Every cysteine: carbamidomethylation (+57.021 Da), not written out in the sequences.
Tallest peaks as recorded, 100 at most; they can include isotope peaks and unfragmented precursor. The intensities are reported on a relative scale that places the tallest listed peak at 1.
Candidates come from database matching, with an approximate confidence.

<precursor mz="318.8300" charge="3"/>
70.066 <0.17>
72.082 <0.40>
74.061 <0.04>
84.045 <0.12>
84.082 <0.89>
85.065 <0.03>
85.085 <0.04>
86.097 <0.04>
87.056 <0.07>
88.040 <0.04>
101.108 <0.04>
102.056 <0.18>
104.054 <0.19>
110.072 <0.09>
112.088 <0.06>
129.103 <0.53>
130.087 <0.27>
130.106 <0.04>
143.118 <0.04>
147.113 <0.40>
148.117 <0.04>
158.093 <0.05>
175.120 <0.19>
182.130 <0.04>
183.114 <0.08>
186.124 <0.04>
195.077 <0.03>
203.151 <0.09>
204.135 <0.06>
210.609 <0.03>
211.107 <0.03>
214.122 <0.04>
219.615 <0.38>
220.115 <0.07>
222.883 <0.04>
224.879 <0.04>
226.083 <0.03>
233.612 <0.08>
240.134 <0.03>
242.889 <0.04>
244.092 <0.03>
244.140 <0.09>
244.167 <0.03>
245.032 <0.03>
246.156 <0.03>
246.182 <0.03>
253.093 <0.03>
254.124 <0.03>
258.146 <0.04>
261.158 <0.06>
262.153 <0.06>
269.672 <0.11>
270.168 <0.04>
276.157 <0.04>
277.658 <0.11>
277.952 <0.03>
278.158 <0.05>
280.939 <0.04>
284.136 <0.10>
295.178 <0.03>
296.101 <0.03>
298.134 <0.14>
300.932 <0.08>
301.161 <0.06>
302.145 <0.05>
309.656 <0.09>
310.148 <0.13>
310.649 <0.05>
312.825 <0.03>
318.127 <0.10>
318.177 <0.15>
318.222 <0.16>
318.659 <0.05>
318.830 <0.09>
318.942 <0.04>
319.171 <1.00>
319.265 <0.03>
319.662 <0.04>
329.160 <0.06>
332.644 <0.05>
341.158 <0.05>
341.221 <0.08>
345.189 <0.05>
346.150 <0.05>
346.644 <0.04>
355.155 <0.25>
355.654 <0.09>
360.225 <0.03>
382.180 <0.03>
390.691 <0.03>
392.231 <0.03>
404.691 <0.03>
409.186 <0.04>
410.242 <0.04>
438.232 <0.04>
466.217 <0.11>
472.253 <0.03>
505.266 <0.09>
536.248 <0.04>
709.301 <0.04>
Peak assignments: 147.113 y1, 74.061 y1^2+, 246.182 y2, 360.225 y3, 329.160 b3, 466.217 b4, 233.612 b4^2+, 298.134 b5^2+, 709.301 b6, 355.155 b6^2+, 404.691 b7^2+, 129.103 y1-18, 130.087 y1-17, 346.150 b6-18^2+, 346.644 b6-17^2+, 301.161 a3, 312.825 parent-18^3+, 318.830 parent^3+, 72.082 immonium V, 84.045 immonium E-18, 84.082 immonium K-17, 87.056 immonium N, 88.040 immonium D, 101.108 immonium K, 102.056 immonium E, 110.072 immonium H, 112.088 immonium R-17, 85.085 immonium K-17 iso1, 130.106 y1-18 iso1, 148.117 y1 iso1, 355.654 b6^2+ iso1
Interpretation: GRDHENVK, 99%
Monoisotopic mass: 953.4679 Da; Matched intensity: 45%; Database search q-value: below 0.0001; Taxon: Homo sapiens; Neutral mass: 953.468 Da; Residues the ladder does not order: G1-D3

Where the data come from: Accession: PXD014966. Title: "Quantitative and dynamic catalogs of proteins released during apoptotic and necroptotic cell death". Sample organism: Homo sapiens. Sample conditions: time: 7 h; method: label-free. Proteolysis was carried out with trypsin. Fragment ions were generated by HCD.